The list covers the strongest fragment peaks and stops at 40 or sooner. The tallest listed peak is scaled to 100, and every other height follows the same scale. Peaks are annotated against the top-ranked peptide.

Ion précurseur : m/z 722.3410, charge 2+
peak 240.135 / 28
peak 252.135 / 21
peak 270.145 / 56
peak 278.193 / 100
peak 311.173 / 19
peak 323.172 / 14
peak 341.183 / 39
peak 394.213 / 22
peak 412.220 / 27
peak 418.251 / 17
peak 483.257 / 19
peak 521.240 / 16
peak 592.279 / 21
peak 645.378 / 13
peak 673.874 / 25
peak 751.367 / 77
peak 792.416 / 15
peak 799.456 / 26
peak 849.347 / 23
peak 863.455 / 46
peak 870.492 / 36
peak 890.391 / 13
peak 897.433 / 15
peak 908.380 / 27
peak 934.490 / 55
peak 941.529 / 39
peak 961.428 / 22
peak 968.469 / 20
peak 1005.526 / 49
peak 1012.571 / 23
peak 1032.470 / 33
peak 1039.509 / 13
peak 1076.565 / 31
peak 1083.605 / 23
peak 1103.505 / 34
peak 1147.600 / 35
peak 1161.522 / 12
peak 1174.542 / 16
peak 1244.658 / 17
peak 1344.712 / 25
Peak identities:
mz,ion
240.135,internal PAA
252.135,b3-H2O
270.145,b3
278.193,y2
311.173,internal PAAA
323.172,b4-H2O
341.183,b4
394.213,b5-H2O
412.220,b5
418.251,y4-H3PO4
483.257,b6
645.378,y6-H3PO4
792.416,y7-H3PO4
863.455,y8-H3PO4
890.391,y7
897.433,y8-CH4SO
934.490,y9-H3PO4
961.428,y8
968.469,y9-CH4SO
1005.526,y10-H3PO4
1032.470,y9
1039.509,y10-CH4SO
1076.565,y11-H3PO4
1103.505,y10
1147.600,y12-H3PO4
1174.542,y11
1244.658,y13-H3PO4
Putative IDs:
1. TPAAAAAM[+15.9949]NLAS[+79.9663]PR[+6.0201] (almost certain, 99%)
Error: -0.7 ppm
Share of listed intensity explained: 68%
Backbone bonds with an ion: 6 of 13
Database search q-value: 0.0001
Protein's organism: Homo sapiens
Measured neutral mass: 1442.667 Da
Order not shown by the fragments: T1-A3, M8-S12, P13-R14

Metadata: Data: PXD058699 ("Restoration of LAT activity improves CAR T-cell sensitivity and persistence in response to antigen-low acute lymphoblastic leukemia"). The sample derives from Homo sapiens. The digest was prepared with trypsin. The peptides were measured on Q Exactive HF-X. Fragment m/z values are singly charged equivalents where a charge could be assigned, and as recorded otherwise.